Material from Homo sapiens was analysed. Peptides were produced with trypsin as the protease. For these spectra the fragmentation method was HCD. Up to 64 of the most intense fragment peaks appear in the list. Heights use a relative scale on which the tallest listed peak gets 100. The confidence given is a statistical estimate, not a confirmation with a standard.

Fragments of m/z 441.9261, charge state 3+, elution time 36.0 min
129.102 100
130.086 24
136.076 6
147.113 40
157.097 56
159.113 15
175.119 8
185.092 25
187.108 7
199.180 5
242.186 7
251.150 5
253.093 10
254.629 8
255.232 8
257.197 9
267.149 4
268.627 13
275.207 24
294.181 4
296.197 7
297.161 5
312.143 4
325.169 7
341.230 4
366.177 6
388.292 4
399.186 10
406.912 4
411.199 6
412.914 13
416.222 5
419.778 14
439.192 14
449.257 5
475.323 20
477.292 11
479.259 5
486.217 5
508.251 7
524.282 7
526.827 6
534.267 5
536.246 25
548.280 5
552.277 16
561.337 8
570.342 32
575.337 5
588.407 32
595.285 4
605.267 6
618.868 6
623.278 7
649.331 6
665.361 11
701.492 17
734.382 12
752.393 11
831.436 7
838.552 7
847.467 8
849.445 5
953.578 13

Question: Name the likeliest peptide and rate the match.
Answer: SPSVDHLLSIKK [near certain, 99%]

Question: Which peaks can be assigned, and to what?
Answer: 129.102 [y1-H2O]; 130.086 [y1-NH3]; 147.113 [y1]; 157.097 [a2]; 159.113 [internal-SV-CO]; 185.092 [b2]; 187.108 [internal-SV]; 242.186 [internal-IK]; 251.150 [internal-HL]; 253.093 [internal-DH]; 257.197 [y2-H2O]; 275.207 [y2]; 312.143 [b6²⁺]; 366.177 [internal-DHL]; 388.292 [y3]; 399.186 [internal-PSVD]; 412.914 [y11³⁺]; 416.222 [b8-H2O²⁺]; 419.778 [y7²⁺]; 439.192 [internal-SVDH]; 475.323 [y4]; 477.292 [y8²⁺]; 479.259 [internal-DHLL]; 486.217 [b5]; 526.827 [y9²⁺]; 536.246 [internal-PSVDH]; 561.337 [y10-H2O²⁺]; 570.342 [y10²⁺]; 588.407 [y5]; 595.285 [a6]; 605.267 [b6-H2O]; 618.868 [y11²⁺]; 623.278 [b6]; 649.331 [internal-PSVDHL]; 701.492 [y6]; 831.436 [b8-H2O]; 838.552 [y7]; 849.445 [b8]; 953.578 [y8]